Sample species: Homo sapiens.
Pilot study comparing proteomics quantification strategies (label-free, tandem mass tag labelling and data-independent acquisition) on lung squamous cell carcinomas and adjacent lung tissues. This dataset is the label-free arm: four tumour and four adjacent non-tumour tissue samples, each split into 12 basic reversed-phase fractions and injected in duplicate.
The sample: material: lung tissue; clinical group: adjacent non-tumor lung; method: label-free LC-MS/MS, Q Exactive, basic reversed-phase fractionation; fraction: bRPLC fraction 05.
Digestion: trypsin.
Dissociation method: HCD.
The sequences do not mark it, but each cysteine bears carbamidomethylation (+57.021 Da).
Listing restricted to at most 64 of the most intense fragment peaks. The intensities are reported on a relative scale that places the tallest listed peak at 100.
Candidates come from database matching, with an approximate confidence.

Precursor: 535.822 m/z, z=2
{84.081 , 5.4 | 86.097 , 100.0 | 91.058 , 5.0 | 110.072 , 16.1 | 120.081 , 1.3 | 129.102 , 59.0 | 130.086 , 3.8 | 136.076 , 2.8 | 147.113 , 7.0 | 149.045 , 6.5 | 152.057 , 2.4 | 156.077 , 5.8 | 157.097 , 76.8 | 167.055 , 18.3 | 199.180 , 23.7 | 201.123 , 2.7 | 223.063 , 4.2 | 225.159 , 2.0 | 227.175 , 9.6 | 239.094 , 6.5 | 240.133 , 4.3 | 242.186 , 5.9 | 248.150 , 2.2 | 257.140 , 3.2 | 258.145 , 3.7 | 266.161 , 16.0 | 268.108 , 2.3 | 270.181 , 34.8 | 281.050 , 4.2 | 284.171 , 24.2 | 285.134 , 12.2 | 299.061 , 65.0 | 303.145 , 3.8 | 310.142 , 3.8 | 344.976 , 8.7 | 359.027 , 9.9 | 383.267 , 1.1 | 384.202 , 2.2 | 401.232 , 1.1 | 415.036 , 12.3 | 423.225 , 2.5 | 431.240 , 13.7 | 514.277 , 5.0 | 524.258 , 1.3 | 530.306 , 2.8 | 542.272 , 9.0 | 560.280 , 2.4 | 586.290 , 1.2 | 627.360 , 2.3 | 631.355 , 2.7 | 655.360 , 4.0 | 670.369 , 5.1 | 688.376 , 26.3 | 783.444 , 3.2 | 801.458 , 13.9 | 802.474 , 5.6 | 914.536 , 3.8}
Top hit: [+43.0058]-LLIGTVFHK
Assignment confidence: very likely, 85%
Alternatives: [+43.0058]-ILIGTVFHK (long shot, 15%)
These differ only by I and L, which have the same mass.
Mods: carbamylation on the N-terminus | Matched intensity: 71% | Cleavages seen: 8 of 8 | Precursor neutral mass: 1069.629 Da | Residues whose order the peaks leave open: none
Explained peaks under the best match: 147.113 y1, 284.171 y2, 431.240 y3, 530.306 y4, 631.355 y5, 688.376 y6, 801.458 y7, 401.232 y7^2, 914.536 y8, 157.097 b1, 270.181 b2, 383.267 b3, 130.086 y1-NH3, 266.161 y2-H2O, 670.369 y6-H2O, 783.444 y7-H2O, 129.102 a1, 242.186 a2, 199.180 internal LI-CO, 201.123 internal TV, 227.175 internal LI, 240.133 internal GTV-H2O, 257.140 internal FH-CO, 258.145 internal GTV, 285.134 internal FH, 384.202 internal VFH, 84.081 immonium K-NH3, 86.097 immonium L/I, 110.072 immonium H, 120.081 immonium F